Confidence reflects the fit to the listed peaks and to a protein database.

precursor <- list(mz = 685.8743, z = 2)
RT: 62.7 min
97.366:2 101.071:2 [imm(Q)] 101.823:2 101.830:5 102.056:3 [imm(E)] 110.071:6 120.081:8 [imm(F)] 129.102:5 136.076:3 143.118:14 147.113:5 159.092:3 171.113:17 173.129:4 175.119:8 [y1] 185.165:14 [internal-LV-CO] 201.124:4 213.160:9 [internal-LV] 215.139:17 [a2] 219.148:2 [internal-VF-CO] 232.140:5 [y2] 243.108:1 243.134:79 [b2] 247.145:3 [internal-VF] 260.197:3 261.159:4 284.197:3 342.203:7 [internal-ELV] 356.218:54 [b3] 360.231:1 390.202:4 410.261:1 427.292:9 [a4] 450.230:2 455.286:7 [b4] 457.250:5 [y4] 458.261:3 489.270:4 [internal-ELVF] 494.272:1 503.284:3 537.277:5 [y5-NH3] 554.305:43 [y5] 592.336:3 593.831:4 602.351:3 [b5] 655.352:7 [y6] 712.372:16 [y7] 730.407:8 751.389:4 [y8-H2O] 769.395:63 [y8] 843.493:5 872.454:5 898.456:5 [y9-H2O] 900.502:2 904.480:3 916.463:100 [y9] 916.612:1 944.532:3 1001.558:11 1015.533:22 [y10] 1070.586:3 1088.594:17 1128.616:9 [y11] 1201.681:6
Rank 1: LELVFGGTPPQGR
Confidence: 99%
Monoisotopic mass: 1369.7354 Da
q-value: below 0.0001
Organism: Paracoccus denitrificans
Observed mass: 1369.734 Da
Order taken from the database: L1-E2, P10-Q11

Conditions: Species: Paracoccus denitrificans SD1. Conditions of this sample: material: cells. Protease used: trypsin. Acquisition details: instrument Orbitrap Exploris 480, fragmentation HCD.